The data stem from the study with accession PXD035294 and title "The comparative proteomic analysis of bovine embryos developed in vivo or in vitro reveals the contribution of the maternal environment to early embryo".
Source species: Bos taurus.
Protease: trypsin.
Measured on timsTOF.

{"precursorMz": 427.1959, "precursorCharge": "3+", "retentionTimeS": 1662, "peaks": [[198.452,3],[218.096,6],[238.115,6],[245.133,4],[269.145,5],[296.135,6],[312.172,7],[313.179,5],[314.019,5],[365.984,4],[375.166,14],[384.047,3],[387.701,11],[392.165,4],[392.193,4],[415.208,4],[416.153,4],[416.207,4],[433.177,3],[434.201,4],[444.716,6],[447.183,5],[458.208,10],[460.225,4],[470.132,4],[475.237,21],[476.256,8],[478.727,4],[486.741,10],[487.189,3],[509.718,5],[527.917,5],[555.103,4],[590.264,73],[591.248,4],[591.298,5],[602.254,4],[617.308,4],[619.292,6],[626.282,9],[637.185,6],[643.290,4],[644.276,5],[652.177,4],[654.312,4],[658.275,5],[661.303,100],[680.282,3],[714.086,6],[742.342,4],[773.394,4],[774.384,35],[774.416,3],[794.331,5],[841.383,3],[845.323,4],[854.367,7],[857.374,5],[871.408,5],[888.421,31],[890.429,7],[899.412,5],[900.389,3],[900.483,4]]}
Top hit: MIM[Oxidation]NLADYHR - fair; alternatively M[Oxidation]IMNLADYHR - speculative
Localization is not certain.
Neutral mass: 1278.566 Da
Matched peaks for the leading candidate: y2 (312.172); y3 (475.237); y4 (590.264); y5 (661.303); y6 (774.384); y6^2 (387.701); y7 (888.421); y7^2 (444.716); b2 (245.133); b3 (392.165); b5 (619.292); y3-NH3 (458.208); y5-H2O (643.290); y5-NH3 (644.276); y7-NH3 (871.408); y8-NH3^2 (509.718); b5-NH3 (602.254); a5 (591.298); internal IM[Oxidation]N (375.166); internal DYH (416.153); internal ADYH (487.189)